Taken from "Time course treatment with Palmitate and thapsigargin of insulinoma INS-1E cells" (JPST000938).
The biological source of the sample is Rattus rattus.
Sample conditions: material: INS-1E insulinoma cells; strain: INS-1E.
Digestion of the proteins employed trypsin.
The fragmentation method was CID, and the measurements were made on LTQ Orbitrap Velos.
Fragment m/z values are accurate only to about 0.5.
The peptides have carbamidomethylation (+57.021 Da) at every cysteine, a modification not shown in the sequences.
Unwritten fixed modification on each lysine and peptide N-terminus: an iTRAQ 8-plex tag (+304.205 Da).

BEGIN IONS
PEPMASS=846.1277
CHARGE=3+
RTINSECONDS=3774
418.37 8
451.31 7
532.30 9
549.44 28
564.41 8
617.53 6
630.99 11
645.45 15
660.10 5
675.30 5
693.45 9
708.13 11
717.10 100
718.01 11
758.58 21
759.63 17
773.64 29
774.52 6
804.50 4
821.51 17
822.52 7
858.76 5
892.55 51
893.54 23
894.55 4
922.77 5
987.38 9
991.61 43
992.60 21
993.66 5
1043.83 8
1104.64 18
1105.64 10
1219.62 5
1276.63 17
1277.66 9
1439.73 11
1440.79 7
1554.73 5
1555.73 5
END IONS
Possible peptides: {"INLLSHDYGDIVAQELLYR": 0.99}
Monoisotopic mass: 2535.3640 Da; Error: -1.1 ppm; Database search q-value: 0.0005; Source protein: Mesoderm-specific transcript homolog protein (Mest, Q6P5P5); Position in protein: 141-159
Labelled peaks:
  451.31 y3
  564.41 y4
  693.45 y5
  821.51 y6
  892.55 y7
  991.61 y8
  1104.64 y9
  1219.62 y10
  1276.63 y11
  1439.73 y12
  1554.73 y13
  418.37 b1
  532.30 b2
  645.45 b3
  758.58 b4
  549.44 b7++
  630.99 b8++
  717.10 b10++
  773.64 b11++
  858.76 b13++
  922.77 b14++
  987.38 b15++
  1043.83 b16++
  804.50 y6-NH3
  708.13 b10-H2O++
  617.53 a3
  822.52 y6 iso1
  893.54 y7 iso1
  992.60 y8 iso1
  1105.64 y9 iso1
  1277.66 y11 iso1
  1440.79 y12 iso1
  1555.73 y13 iso1